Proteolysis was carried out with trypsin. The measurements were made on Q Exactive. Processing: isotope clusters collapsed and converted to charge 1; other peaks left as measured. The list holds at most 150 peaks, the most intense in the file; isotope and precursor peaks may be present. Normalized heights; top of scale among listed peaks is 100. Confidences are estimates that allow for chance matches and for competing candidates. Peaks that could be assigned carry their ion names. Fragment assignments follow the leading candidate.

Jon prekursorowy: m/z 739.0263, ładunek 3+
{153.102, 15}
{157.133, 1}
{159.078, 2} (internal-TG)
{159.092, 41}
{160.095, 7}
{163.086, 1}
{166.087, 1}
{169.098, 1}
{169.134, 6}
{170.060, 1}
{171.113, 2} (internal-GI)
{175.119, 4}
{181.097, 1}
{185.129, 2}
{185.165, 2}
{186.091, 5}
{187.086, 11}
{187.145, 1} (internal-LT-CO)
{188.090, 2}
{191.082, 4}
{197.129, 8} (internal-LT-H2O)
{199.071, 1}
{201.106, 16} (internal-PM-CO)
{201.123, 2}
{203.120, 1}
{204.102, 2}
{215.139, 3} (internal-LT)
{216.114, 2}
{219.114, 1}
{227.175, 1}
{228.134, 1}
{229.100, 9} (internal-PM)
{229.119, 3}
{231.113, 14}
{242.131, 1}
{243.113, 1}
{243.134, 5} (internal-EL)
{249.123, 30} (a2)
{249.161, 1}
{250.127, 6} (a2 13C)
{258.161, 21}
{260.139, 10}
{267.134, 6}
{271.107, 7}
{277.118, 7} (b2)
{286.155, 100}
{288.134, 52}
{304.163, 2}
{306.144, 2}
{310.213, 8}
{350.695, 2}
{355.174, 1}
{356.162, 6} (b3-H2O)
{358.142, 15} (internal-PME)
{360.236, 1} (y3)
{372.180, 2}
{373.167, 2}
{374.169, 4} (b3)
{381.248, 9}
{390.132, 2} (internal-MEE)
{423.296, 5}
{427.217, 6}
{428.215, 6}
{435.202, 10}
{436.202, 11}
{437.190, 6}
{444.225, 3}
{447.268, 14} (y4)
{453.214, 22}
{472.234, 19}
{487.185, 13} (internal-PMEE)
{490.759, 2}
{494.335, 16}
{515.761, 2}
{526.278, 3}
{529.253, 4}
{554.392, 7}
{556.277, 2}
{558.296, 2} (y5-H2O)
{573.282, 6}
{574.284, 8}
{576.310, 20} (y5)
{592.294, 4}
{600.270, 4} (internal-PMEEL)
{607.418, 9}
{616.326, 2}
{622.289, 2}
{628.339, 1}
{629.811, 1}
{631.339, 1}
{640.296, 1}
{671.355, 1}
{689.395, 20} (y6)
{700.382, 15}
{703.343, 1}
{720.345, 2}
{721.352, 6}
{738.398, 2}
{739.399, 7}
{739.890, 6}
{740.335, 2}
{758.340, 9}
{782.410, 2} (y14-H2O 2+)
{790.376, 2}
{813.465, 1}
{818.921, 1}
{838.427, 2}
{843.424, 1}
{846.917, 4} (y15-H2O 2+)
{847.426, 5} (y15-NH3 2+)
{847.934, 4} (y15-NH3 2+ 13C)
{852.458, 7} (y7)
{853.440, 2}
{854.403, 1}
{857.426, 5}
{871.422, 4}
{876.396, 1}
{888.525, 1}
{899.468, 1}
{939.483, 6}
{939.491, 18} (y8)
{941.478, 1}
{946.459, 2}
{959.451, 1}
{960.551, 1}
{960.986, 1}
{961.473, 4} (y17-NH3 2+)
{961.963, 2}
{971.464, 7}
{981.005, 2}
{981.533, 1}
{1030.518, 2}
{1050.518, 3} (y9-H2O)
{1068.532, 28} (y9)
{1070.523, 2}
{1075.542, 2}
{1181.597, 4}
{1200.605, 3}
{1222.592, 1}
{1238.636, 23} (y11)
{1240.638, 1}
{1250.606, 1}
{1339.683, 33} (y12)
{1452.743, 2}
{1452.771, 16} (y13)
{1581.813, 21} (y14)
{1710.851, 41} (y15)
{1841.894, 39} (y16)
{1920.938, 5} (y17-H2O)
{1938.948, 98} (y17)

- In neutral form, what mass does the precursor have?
  Multiplying (m/z − 1.00728) by 3 gives a neutral mass of 2214.057 Da.

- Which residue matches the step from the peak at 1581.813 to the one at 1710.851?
  That is a gap of 129.038, so it matches glutamate (E) (residue mass 129.043).

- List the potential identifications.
  EFPMEELTGIESYLESGRK
Assignment confidence: near certain
Close rivals: none